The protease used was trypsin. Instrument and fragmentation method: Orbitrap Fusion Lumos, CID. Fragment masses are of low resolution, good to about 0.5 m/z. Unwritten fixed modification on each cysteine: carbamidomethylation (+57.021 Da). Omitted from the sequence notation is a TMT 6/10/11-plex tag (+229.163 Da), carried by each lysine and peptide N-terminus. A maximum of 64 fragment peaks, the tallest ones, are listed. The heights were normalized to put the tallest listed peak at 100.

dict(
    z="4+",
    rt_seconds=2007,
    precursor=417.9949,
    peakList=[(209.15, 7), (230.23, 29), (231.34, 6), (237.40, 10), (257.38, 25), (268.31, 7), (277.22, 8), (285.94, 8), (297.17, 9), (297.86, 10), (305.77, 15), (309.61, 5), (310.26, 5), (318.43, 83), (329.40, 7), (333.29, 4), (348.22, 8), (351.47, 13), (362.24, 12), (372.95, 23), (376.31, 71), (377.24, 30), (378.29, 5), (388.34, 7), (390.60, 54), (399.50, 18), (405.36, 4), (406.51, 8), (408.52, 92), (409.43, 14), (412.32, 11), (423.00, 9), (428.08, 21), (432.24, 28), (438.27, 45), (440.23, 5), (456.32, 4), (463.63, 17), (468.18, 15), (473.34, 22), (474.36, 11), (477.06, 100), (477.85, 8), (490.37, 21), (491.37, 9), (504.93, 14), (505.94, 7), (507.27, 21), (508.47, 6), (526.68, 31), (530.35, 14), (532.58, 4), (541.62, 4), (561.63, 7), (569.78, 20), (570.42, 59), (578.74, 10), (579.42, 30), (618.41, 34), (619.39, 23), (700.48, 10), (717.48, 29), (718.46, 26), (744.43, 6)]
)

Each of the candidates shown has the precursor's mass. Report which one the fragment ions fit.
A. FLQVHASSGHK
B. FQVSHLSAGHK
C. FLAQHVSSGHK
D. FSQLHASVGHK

Candidate A. Matched ions (b and y): 21 for A, 8 for B, 14 for C and 8 for D.

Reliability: 99%
Marked peaks: 257.38 = y2^2+ | 318.43 = y7^3+ | 329.40 = y4^2+ | 372.95 = y5^2+ | 376.31 = y1 | 408.52 = y6^2+ | 428.08 = b5^2+ | 463.63 = b6^2+ | 477.06 = y7^2+ | 490.37 = b2 | 491.37 = b2 M+1 | 507.27 = b7^2+ | 526.68 = y8^2+ | 570.42 = y3 | 618.41 = b3 | 700.48 = b4-17 | 717.48 = b4 | 744.43 = y5